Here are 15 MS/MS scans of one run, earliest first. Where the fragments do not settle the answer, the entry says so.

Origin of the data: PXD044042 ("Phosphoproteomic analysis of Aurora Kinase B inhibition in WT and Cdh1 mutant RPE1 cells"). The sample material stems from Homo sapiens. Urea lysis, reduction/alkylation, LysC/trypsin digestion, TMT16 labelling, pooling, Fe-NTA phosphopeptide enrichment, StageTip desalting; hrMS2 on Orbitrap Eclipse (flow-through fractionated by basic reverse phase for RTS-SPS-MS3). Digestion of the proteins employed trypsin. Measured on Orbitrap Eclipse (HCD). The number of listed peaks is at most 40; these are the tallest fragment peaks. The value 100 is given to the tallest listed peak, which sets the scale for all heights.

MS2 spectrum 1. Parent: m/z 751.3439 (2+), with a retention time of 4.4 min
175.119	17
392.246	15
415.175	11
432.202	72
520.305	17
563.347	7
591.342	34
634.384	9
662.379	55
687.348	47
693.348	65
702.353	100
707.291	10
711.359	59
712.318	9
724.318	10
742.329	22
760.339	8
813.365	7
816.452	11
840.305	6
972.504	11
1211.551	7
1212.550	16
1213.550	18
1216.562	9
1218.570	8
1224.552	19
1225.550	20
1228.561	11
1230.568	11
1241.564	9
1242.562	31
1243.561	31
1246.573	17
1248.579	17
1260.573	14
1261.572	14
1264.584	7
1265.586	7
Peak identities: 175.119: y1, 392.246: b1, 415.175: y3-NH3, 432.202: y3, 520.305: b2, 563.347: a3, 591.342: b3, 634.384: a4, 662.379: b4, 702.353: precursor-H3PO4^2+, 813.365: y8-H3PO4, 816.452: b6, 840.305: y7, 972.504: b8-H3PO4
Ranked matches:
- [+304.2071]-SQAAPGSS[+79.9663]PC[+57.0215]R - very likely, 90%
- [+304.2071]-SQAAPGS[+79.9663]SPC[+57.0215]R - long shot, 10%
Same sequence; the site is what is uncertain.
Calculated monoisotopic mass: 1500.6717 Da; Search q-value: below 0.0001; Organism: Homo sapiens

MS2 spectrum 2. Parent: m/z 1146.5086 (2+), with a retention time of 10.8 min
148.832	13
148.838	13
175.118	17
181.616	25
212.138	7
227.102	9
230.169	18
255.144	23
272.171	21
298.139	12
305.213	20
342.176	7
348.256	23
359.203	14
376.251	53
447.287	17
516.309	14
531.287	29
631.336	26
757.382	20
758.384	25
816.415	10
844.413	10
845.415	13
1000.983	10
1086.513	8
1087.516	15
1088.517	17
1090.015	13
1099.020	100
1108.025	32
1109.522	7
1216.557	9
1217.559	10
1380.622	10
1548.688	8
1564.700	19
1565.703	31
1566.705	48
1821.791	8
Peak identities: 175.118: y1, 255.144: y2-NH3, 272.171: y2, 298.139: internal-PEA, 305.213: cleaved tag, 342.176: y3-NH3, 348.256: a1, 359.203: y3, 376.251: b1, 447.287: b2, 516.309: b3-H3PO4, 531.287: y5, 631.336: b4-H3PO4, 757.382: y7, 816.415: b6-H3PO4, 844.413: y8, 1086.513: y10
Ranked matches:
- [+304.2071]-AAS[+79.9663]DGQYENQSPEATSPR - near certain, 99%
Calculated monoisotopic mass: 2291.0028 Da; Organism: Homo sapiens

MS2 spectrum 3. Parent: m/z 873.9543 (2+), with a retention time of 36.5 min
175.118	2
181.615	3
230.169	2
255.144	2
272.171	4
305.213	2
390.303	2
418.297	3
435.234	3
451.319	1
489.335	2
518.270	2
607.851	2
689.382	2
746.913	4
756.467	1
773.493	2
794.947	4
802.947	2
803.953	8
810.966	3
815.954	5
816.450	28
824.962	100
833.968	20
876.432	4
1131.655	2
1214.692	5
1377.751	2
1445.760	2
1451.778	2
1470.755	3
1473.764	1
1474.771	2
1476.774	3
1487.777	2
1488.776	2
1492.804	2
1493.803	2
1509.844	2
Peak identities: 175.118: y1, 255.144: y2-NH3, 272.171: y2, 305.213: cleaved tag, 390.303: a1, 418.297: b1, 435.234: y3, 489.335: b2, 518.270: y4-H3PO4, 607.851: b9-H3PO4^2+, 689.382: b10-H3PO4^2+, 756.467: b5-NH3, 773.493: b5, 824.962: precursor-H3PO4^2+, 876.432: y7-H3PO4, 1131.655: b8, 1214.692: b9-H3PO4, 1377.751: b10-H3PO4
Ranked matches:
- [+304.2071]-LAAGRPFNT[+79.9663]YPR - near certain, 99%
Calculated monoisotopic mass: 1745.8939 Da; Organism: Homo sapiens

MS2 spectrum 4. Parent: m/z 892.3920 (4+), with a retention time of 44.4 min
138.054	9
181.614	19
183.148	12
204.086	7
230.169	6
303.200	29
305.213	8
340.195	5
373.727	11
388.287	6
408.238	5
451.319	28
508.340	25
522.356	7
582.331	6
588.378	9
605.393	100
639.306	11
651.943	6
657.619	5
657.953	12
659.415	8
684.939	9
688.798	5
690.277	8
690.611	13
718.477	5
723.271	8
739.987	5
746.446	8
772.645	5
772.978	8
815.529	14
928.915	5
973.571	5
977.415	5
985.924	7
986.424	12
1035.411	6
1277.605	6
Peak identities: 303.200: y3^2+, 305.213: cleaved tag, 373.727: b4^2+, 408.238: b5-H3PO4^2+, 451.319: y1, 508.340: y2, 605.393: y3, 639.306: b9-H3PO4^2+, 718.477: y4, 746.446: b4, 815.529: y5, 1035.411: b15-NH3^2+, 1277.605: b9-H3PO4
Ranked matches:
- [+304.2071]-GRLDS[+79.9663]SEMDHSENEDYTM[+15.9949]SS[+79.9663]PLPGK[+304.2071] - long shot, 35%
- [+304.2071]-GRLDS[+79.9663]SEMDHS[+79.9663]ENEDYTM[+15.9949]SSPLPGK[+304.2071] - long shot, 30%
- [+304.2071]-GRLDS[+79.9663]SEMDHSENEDYTM[+15.9949]S[+79.9663]SPLPGK[+304.2071] - long shot, 10%
Same sequence; the site is what is uncertain.

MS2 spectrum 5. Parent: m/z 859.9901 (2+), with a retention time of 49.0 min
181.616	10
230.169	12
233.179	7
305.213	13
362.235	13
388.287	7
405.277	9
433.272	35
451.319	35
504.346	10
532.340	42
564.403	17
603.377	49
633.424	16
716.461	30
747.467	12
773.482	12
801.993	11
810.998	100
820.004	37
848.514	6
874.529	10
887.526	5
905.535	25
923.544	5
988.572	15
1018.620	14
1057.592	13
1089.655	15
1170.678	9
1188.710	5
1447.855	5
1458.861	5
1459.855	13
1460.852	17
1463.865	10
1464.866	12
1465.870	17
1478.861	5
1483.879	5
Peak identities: 305.213: cleaved tag, 362.235: b1, 405.277: a2, 433.272: b2, 451.319: y1, 504.346: a3, 532.340: b3, 564.403: y2, 603.377: b4, 633.424: y3-H3PO4, 716.461: b5, 747.467: y4-H3PO4, 773.482: b6, 810.998: precursor-H3PO4^2+, 848.514: y5-H3PO4, 874.529: b7, 905.535: y6-H3PO4, 988.572: b8, 1018.620: y7-H3PO4, 1057.592: b9-H3PO4, 1089.655: y8-H3PO4, 1170.678: b10-H3PO4
Ranked matches:
- [+304.2071]-GAVALGTNS[+79.9663]LK[+304.2071] - near certain, 99%
Calculated monoisotopic mass: 1717.9625 Da; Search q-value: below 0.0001; Organism: Homo sapiens

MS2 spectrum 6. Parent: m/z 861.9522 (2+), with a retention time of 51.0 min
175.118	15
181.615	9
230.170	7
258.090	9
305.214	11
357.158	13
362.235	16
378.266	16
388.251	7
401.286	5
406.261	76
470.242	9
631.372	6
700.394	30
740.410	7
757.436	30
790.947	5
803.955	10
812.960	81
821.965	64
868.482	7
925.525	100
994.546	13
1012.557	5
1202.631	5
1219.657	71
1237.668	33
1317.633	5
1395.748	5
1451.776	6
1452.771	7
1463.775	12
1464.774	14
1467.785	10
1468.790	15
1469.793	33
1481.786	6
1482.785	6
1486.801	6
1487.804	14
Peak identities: 175.118: y1, 258.090: internal-PC[+57.0215], 305.214: cleaved tag, 357.158: internal-PC[+57.0215]V, 378.266: a1, 401.286: y3, 406.261: b1, 470.242: internal-PC[+57.0215]VL, 631.372: b3, 700.394: b4-H3PO4, 740.410: y6-NH3, 757.436: y6, 812.960: precursor-H3PO4^2+, 868.482: b6-H3PO4, 925.525: y8, 994.546: y9-H3PO4, 1219.657: y11-H3PO4, 1317.633: y11
Ranked matches:
- [+304.2071]-TPQS[+79.9663]PAPC[+57.0215]VLLR - near certain, 99%
Calculated monoisotopic mass: 1721.8860 Da; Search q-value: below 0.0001; Organism: Homo sapiens

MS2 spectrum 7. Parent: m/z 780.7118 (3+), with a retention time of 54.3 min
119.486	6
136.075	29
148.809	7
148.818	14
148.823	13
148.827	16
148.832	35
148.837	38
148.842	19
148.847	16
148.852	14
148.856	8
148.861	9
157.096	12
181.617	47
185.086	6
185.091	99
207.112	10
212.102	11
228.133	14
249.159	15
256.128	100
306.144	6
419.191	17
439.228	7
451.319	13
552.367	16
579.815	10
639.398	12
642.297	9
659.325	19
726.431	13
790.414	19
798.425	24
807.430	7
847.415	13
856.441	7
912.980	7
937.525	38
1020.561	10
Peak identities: 136.075: immonium Y, 157.096: a2, 185.091: b2, 212.102: internal-PN, 228.133: a3, 256.128: b3, 306.144: internal-AAY, 419.191: b4, 439.228: internal-PNLN, 451.319: y1, 552.367: y2, 639.398: y3, 726.431: y4, 798.425: y12-H3PO4^2+, 847.415: y12^2+, 937.525: y6, 1020.561: y7-H3PO4
Ranked matches:
- [+42.0106]-AAAYLDPNLNHT[+79.9663]PNSSTK[+304.2071] - near certain, 99%
Calculated monoisotopic mass: 2339.1119 Da; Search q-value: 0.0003; Organism: Homo sapiens

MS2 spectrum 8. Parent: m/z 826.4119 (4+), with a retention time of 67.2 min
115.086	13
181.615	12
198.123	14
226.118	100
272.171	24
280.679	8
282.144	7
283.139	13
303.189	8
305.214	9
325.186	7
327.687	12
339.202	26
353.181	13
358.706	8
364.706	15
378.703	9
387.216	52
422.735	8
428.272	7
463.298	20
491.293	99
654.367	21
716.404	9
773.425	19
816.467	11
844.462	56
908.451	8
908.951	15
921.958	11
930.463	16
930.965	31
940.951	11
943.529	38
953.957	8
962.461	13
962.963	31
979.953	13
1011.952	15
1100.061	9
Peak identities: 272.171: y2, 282.144: internal-PPS, 283.139: internal-PQG, 305.214: cleaved tag, 325.186: internal-VPQ, 327.687: y5^2+, 339.202: internal-PQL, 353.181: internal-PPSA, 428.272: y3, 463.298: a1, 491.293: b1, 654.367: y5, 716.404: b3, 773.425: b4, 816.467: a5, 844.462: b5, 943.529: b6, 962.461: y18-H3PO4^2+
Ranked matches:
- [+304.2071]-WPQGAVPQLPPSAPATSEM[+15.9949]TTT[+79.9663]PERPR - toss-up, 40%
- [+304.2071]-WPQGAVPQLPPSAPATS[+79.9663]EM[+15.9949]TTTPERPR - long shot, 15%
- [+304.2071]-WPQGAVPQLPPS[+79.9663]APATSEM[+15.9949]TTTPERPR - long shot, 15%
- [+304.2071]-WPQGAVPQLPPSAPAT[+79.9663]SEM[+15.9949]TTTPERPR - long shot, 5%
Same sequence; the site is what is uncertain.

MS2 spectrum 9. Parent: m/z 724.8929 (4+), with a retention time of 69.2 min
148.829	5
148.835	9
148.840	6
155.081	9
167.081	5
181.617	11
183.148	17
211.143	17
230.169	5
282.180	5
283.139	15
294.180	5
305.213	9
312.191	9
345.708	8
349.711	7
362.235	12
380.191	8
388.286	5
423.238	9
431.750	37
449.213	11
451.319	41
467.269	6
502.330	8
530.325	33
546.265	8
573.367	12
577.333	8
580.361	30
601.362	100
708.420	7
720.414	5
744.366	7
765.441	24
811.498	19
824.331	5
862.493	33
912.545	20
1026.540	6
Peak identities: 155.081: internal-PG, 183.148: internal-PL-CO, 211.143: internal-PL, 282.180: internal-APL, 283.139: internal-GPQ, 294.180: internal-PLT-H2O, 305.213: cleaved tag, 312.191: internal-PLT, 345.708: y3-H2O^2+, 362.235: b1, 380.191: internal-PGPQ, 423.238: y5-NH3^2+, 431.750: y5^2+, 451.319: y1, 467.269: y6^2+, 502.330: a3, 530.325: b3, 573.367: a4, 577.333: internal-PPTPLA, 580.361: y2, 601.362: b4, 708.420: y3, 765.441: y4, 811.498: b6, 862.493: y5, 912.545: b7
Ranked matches:
- [+304.2071]-GPAAPLTPGPQS[+79.9663]PPTPLAPGQEK[+304.2071] - toss-up, 60%
- [+304.2071]-GPAAPLTPGPQSPPT[+79.9663]PLAPGQEK[+304.2071] - long shot, 35%
Same sequence; the site is what is uncertain.
Organism: Homo sapiens

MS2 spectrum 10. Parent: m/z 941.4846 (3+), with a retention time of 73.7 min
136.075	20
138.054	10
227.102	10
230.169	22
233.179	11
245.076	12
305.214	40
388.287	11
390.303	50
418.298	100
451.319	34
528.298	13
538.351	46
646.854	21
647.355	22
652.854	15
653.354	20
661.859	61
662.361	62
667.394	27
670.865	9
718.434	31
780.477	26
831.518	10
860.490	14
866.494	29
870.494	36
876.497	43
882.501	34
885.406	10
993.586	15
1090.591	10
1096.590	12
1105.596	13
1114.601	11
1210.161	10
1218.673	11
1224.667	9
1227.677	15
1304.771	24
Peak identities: 305.214: cleaved tag, 390.303: a1, 418.298: b1, 451.319: y1, 528.298: b7-H3PO4^2+, 538.351: y2, 667.394: y3, 780.477: y4, 993.586: y6, 1304.771: y9
Ranked matches:
- [+304.2071]-LPNNS[+79.9663]SRPST[+79.9663]PTINVLESK[+304.2071] - long shot, 30%
- [+304.2071]-LPNNSS[+79.9663]RPST[+79.9663]PTINVLESK[+304.2071] - long shot, 20%
- [+304.2071]-LPNNS[+79.9663]SRPS[+79.9663]TPTINVLESK[+304.2071] - long shot, 10%
- [+304.2071]-LPNNS[+79.9663]SRPSTPT[+79.9663]INVLESK[+304.2071] - long shot, 10%
Same sequence; the site is what is uncertain.

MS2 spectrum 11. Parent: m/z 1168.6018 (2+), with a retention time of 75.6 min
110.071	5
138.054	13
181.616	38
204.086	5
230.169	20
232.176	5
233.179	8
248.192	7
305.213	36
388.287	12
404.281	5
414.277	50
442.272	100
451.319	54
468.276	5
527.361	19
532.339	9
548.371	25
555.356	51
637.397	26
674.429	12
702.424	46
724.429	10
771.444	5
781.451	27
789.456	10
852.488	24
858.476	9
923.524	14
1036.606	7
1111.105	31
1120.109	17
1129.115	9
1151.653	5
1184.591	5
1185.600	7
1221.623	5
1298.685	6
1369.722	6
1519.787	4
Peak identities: 110.071: immonium H, 305.213: cleaved tag, 414.277: a1, 442.272: b1, 451.319: y1, 527.361: a2, 555.356: b2, 637.397: y2, 674.429: a3, 702.424: b3, 724.429: y3, 771.444: b4-H2O, 781.451: y4, 789.456: b4, 852.488: y5, 858.476: b5-H3PO4, 923.524: y6, 1036.606: y7
Ranked matches:
- [+304.2071]-HLFSS[+79.9663]TENLAAGSWK[+304.2071] - likely, 65%
- [+304.2071]-HLFSST[+79.9663]ENLAAGSWK[+304.2071] - long shot, 30%
Same sequence; the site is what is uncertain.
Organism: Homo sapiens

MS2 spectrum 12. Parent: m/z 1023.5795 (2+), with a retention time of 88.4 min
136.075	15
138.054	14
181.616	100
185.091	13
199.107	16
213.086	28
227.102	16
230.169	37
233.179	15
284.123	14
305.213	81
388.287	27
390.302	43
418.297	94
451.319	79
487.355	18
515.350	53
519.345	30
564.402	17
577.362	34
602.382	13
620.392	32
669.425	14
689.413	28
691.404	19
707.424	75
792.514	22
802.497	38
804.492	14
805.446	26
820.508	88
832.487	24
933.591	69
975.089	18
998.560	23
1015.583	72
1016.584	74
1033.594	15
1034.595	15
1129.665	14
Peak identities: 305.213: cleaved tag, 390.302: a1, 418.297: b1, 451.319: y1, 519.345: b2, 577.362: y3-H3PO4, 602.382: b3-H2O, 620.392: b3, 689.413: b4-H2O, 691.404: y4-H3PO4, 707.424: b4, 792.514: a5, 802.497: b5-H2O, 805.446: y5-H3PO4, 820.508: b5, 933.591: b6, 1015.583: y7-H3PO4, 1016.584: y7-H3PO4 isotope
Ranked matches:
- [+304.2071]-ITTSLLPINNGS[+79.9663]K[+304.2071] - near certain, 99%
Calculated monoisotopic mass: 2045.1419 Da; Organism: Homo sapiens

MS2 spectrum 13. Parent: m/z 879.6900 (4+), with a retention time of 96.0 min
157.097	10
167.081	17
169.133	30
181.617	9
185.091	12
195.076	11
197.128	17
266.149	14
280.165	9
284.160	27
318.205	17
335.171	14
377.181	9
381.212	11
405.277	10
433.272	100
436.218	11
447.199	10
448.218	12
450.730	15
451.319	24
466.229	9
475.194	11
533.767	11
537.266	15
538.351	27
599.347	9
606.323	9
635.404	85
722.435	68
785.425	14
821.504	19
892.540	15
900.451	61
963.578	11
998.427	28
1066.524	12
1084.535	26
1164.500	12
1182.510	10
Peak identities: 157.097: internal-PS-CO, 167.081: internal-PS-H2O, 169.133: internal-PV-CO, 185.091: internal-PS, 197.128: internal-PV, 266.149: internal-PAP, 284.160: internal-SPV, 318.205: y3^2+, 381.212: internal-PSPV, 405.277: a1, 433.272: b1, 451.319: y1, 475.194: internal-PS[+79.9663]PL, 538.351: y2, 599.347: b3-H3PO4, 635.404: y3, 722.435: y4, 785.425: b4-H3PO4, 821.504: y5, 892.540: y6, 900.451: b5-H3PO4, 963.578: y7, 998.427: b5, 1084.535: b7-H3PO4, 1164.500: b7-H2O, 1182.510: b7
Ranked matches:
- [+304.2071]-QPS[+79.9663]WDPSPVSSTVPAPS[+79.9663]PLSAAAVSPSK[+304.2071] - toss-up, 45%
- [+304.2071]-QPS[+79.9663]WDPSPVSS[+79.9663]TVPAPSPLSAAAVSPSK[+304.2071] - long shot, 15%
- [+304.2071]-QPS[+79.9663]WDPSPVS[+79.9663]STVPAPSPLSAAAVSPSK[+304.2071] - long shot, 15%
- [+304.2071]-QPS[+79.9663]WDPSPVSSTVPAPSPLS[+79.9663]AAAVSPSK[+304.2071] - long shot, 10%
Same sequence; the site is what is uncertain.

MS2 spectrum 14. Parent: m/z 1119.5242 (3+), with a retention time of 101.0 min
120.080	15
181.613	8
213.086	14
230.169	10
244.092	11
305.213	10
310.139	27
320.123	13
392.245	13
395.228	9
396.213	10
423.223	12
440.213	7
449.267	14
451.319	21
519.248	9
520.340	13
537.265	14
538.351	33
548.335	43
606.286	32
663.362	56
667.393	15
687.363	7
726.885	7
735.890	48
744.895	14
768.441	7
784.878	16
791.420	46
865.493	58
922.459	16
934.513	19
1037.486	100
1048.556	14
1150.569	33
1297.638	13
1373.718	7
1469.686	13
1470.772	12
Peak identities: 120.080: immonium F, 213.086: internal-PD, 244.092: internal-DQ, 305.213: cleaved tag, 310.139: internal-PPD, 320.123: internal-FGD, 392.245: b1, 423.223: internal-PPDL, 440.213: internal-PDLN, 449.267: b2, 451.319: y1, 520.340: a3, 537.265: internal-PPDLN, 538.351: y2, 548.335: b3, 663.362: b4, 667.393: y3, 687.363: y10-H3PO4^2+, 735.890: y11-H3PO4^2+, 768.441: y4, 784.878: y11^2+, 791.420: b5, 865.493: y5, 922.459: b6, 934.513: y6-H3PO4, 1037.486: b7, 1048.556: y7-H3PO4, 1150.569: b8, 1297.638: b9, 1373.718: y10-H3PO4, 1469.686: b11, 1470.772: y11-H3PO4
Ranked matches:
- [+304.2071]-SGVDQMDLFGDMSTPPDLNS[+79.9663]PTESK[+304.2071] - near certain, 99%
Calculated monoisotopic mass: 3355.5486 Da; Organism: Homo sapiens

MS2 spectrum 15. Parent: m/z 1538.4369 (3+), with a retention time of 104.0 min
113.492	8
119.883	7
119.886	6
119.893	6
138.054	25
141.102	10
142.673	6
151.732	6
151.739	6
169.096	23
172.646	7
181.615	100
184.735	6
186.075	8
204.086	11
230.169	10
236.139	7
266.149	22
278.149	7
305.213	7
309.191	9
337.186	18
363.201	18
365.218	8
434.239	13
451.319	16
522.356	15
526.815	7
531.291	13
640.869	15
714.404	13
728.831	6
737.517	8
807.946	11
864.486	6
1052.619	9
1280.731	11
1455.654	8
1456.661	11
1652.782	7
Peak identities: 305.213: cleaved tag, 451.319: y1, 522.356: y2, 526.815: b4^2+, 640.869: b6^2+, 714.404: b7^2+, 737.517: b1, 1052.619: b4, 1280.731: b6, 1455.654: y10, 1456.661: y10 isotope
Ranked matches:
- [+304.2071]-K[+304.2071]AEDLDFWLSTT[+79.9663]PPPAPAPAPAPVPSTDEC[+57.0215]EDAK[+304.2071] - long shot, 35%
- [+304.2071]-K[+304.2071]AEDLDFWLS[+79.9663]TTPPPAPAPAPAPVPSTDEC[+57.0215]EDAK[+304.2071] - long shot, 15%
- [+304.2071]-K[+304.2071]AEDLDFWLST[+79.9663]TPPPAPAPAPAPVPSTDEC[+57.0215]EDAK[+304.2071] - long shot, 10%
Same sequence; the site is what is uncertain.